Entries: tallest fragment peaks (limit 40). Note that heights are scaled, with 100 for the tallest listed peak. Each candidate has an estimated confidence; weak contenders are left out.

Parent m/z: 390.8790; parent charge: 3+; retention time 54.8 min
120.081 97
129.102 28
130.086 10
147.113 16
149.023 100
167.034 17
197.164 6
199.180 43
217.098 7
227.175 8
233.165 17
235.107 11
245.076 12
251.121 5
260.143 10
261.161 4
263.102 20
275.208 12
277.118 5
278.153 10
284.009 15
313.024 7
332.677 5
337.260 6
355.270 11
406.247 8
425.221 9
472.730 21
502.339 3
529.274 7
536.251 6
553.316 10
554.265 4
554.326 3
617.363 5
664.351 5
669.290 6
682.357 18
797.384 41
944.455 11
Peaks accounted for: 147.113 (y1) | 275.208 (y2) | 406.247 (y3) | 553.316 (y4) | 682.357 (y5) | 797.384 (y6) | 944.455 (y7) | 472.730 (y7++) | 529.274 (y8++) | 227.175 (b2) | 129.102 (y1-H2O) | 130.086 (y1-NH3) | 199.180 (a2) | 233.165 (int LF-CO) | 235.107 (int FD-CO) | 245.076 (int DQ(deam)) | 260.143 (int MK) | 261.161 (int LF) | 263.102 (int FD) | 277.118 (int Q(deam)F) | 536.251 (int Q(deam)FMK) | 120.081 (immonium F)
Peptide call: LLFDQ(deam)FMKK
Probability: 99%
Formula: C56H87N11O14S
Matched intensity: 65%
Source protein: Acyl-coenzyme A thioesterase THEM4 (THEM4, Q5T1C6)
Observed mass: 1169.615 Da
Order not fixed by the main ion series: none

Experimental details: Organism(s): Homo sapiens. The digestion used trypsin. Fragmentation used: HCD.